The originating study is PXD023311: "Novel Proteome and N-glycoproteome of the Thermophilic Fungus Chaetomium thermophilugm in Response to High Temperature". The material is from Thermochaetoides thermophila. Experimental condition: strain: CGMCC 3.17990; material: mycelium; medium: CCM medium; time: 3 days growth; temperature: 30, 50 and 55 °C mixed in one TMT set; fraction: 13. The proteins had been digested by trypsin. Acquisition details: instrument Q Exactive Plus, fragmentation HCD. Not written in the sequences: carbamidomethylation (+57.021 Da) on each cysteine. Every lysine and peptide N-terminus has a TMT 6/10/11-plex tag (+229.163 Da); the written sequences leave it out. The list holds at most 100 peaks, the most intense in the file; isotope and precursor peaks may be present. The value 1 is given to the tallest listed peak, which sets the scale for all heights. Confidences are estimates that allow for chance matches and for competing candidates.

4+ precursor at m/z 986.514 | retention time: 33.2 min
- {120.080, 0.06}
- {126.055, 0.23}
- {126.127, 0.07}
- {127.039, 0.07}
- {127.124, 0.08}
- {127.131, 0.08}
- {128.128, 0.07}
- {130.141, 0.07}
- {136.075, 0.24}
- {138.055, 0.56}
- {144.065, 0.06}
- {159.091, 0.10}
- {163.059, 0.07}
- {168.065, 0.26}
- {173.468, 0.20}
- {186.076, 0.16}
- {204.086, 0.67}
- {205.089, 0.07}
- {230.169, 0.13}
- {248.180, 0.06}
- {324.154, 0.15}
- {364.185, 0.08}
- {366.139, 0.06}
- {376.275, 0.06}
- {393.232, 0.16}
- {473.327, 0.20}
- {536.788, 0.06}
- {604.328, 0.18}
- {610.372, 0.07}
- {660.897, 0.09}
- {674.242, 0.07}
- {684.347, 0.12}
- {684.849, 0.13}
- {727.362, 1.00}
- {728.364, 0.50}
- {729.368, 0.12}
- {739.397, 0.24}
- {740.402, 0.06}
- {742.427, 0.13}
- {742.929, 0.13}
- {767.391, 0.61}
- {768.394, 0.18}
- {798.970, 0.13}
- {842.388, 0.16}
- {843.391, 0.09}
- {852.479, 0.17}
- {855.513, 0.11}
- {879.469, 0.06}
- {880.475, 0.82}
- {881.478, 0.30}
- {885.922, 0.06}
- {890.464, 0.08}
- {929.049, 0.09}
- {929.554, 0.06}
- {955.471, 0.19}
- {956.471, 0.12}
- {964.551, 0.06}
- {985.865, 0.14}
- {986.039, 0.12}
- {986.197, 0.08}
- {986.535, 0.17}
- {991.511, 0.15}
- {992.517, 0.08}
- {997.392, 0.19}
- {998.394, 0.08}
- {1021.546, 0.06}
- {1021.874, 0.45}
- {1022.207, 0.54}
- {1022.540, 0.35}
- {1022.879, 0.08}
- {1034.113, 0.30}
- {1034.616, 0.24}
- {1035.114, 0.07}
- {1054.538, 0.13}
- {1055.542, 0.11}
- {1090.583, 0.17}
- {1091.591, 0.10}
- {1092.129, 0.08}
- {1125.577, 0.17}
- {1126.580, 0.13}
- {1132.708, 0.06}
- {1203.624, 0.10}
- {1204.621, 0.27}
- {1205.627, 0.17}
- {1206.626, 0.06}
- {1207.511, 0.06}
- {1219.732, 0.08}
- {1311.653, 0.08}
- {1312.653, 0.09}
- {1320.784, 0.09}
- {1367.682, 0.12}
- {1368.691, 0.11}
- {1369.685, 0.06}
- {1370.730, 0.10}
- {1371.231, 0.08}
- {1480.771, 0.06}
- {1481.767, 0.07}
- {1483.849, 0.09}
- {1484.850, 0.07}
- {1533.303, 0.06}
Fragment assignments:
120.080,immonium F
126.127,reporter ion
127.124,reporter ion
127.131,reporter ion
128.128,reporter ion
130.141,reporter ion
136.075,immonium Y
230.169,whole tag
324.154,int. PPE
376.275,y1
393.232,b1
473.327,y2
604.328,b3
610.372,y8^2
660.897,y9^2
674.242,int. PMNSED
739.397,a4
740.402,a4 13C
742.427,y10^2
742.929,y10^2 13C
767.391,b4
768.394,b4 13C
798.970,y11^2
852.479,a5
855.513,y12^2
880.475,b5
881.478,b5 13C
929.049,y13^2
929.554,y13^2 13C
1021.874,y24^3
1022.207,y24^3 13C
1022.540,y24^3 13C2
1022.879,y24^3 13C3
1034.113,y15^2
1034.616,y15^2 13C
1035.114,y15^2 13C2
1132.708,y7
1203.624,b8
1219.732,y8
1320.784,y9
1370.730,y21^2
1371.231,y21^2 13C
1483.849,y10
1484.850,y10 13C
Putative peptide: YPNYIPPEPMNSEDPLFLLYTSGSTGKPK
Estimated probability: 90%
Modified residues: only the fixed ones
Molecular formula: C174[13C]12H283N36[15N]3O52S
Share of listed intensity explained: 47%
Bonds covered: 15 of 28
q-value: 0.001
Protein: Acetyl-coenzyme A synthetase (CTHT_0004420, G0RZW2)
Protein's organism: Chaetomium thermophilum
Precursor neutral mass: 3942.027 Da
Order not fixed by the main ion series: P2-N3, P6-E8, P9-D14, P15-L16, G23-K27